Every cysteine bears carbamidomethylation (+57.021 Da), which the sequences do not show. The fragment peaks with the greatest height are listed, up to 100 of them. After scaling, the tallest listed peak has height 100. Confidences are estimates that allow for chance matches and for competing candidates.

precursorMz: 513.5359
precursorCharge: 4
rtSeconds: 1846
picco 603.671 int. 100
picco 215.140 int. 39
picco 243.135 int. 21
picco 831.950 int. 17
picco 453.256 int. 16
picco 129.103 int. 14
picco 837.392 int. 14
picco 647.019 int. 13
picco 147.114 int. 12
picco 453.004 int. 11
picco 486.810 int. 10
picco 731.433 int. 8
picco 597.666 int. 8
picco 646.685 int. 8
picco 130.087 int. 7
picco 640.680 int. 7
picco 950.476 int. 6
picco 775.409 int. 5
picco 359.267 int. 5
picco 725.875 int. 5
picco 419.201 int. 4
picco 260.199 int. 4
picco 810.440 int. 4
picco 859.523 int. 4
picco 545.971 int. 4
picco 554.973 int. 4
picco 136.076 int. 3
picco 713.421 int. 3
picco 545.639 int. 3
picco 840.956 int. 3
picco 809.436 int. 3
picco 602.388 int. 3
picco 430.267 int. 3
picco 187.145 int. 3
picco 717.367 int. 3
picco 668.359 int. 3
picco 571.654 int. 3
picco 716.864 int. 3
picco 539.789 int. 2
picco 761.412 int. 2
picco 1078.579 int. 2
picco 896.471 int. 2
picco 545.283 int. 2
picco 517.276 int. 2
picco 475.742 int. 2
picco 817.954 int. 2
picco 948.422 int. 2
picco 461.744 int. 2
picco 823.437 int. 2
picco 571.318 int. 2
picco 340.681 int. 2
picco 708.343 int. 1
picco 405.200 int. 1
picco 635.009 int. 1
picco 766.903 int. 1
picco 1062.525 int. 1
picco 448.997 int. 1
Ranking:
1. IEPQRYYELKEKDVLK	99%
Modifications: none
Elemental formula: C94H151N23O28
Theoretical neutral mass: 2050.1099 Da
Mass error: +2.2 ppm
Neutral mass: 2050.114 Da
Fragment matches:
y1-H2O	129.103
y1-NH3	130.087
Y immonium	136.076
y1	147.114
a2	215.140
b2	243.135
y2	260.199
y3	359.267
y7^2	430.267
y14^4	453.004
y14^4 iso1	453.256
b7^2	475.742
y8^2	486.810
internal-PQRY	545.283
y13^3	571.318
y13^3 iso1	571.654
y5	602.388
y14^3	603.671
y15^3	646.685
y15^3 iso1	647.019
y6-H2O	713.421
b11-NH3^2	716.864
b11-NH3^2 iso1	717.367
y6	731.433
internal-PQRYYE	837.392
y7	859.523
b14^2	896.471
b7	950.476

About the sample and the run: Species sampled: Homo sapiens. Protease used: trypsin. Fragmentation technique: HCD.